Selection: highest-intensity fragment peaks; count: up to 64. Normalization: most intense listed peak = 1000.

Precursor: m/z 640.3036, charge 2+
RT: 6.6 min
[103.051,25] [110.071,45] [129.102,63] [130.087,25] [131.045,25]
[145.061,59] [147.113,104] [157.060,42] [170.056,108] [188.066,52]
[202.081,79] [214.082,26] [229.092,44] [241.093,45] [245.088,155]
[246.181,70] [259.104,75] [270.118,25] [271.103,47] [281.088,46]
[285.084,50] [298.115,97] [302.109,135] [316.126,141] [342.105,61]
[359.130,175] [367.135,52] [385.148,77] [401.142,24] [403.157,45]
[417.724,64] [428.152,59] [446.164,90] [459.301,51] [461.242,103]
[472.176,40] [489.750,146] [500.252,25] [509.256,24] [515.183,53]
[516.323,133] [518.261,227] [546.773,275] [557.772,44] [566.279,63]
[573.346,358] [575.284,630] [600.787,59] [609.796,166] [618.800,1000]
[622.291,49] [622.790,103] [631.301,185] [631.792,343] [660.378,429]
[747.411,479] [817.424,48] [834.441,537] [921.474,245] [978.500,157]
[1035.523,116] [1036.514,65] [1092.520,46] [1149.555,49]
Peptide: [Carbamyl]-SGGGGSSSSGGGRVK - 99%
Modified residues: carbamylation on the N-terminus | Intensity explained: 71% | Source protein: Transcriptional repressor protein YY1 (YY1, P25490) | Measured neutral mass: 1278.593 Da | Order not fixed by the main ion series: G12-R13
Assigned peaks:
m/z 147.113: y1
m/z 246.181: y2
m/z 459.301: y4
m/z 516.323: y5
m/z 573.346: y6
m/z 660.378: y7
m/z 747.411: y8
m/z 834.441: y9
m/z 417.724: y9++
m/z 921.474: y10
m/z 461.242: y10++
m/z 978.500: y11
m/z 489.750: y11++
m/z 1035.523: y12
m/z 518.261: y12++
m/z 546.773: y13++
m/z 1149.555: y14
m/z 575.284: y14++
m/z 131.045: b1
m/z 188.066: b2
m/z 245.088: b3
m/z 302.109: b4
m/z 359.130: b5
m/z 446.164: b6
m/z 129.102: y1-H2O
m/z 130.087: y1-NH3
m/z 817.424: y9-NH3
m/z 509.256: y12-H2O++
m/z 566.279: y14-H2O++
m/z 170.056: b2-H2O
m/z 428.152: b6-H2O
m/z 515.183: b7-H2O
m/z 103.051: a1
m/z 631.301: parent-H2O++
m/z 631.792: parent-NH3++
m/z 145.061: int(GS)
m/z 202.081: int(GGS)
m/z 229.092: int(GGGG)
m/z 259.104: int(GGGS)

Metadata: The sample originates from Homo sapiens. Recorded for this sample: strain: U2OS; treatment: hydroxyurea; time: 24 h; extract: His10-SUMO-2 conjugate purification (denaturing). Proteins were proteolysed with trypsin. Fragmentation was carried out by HCD.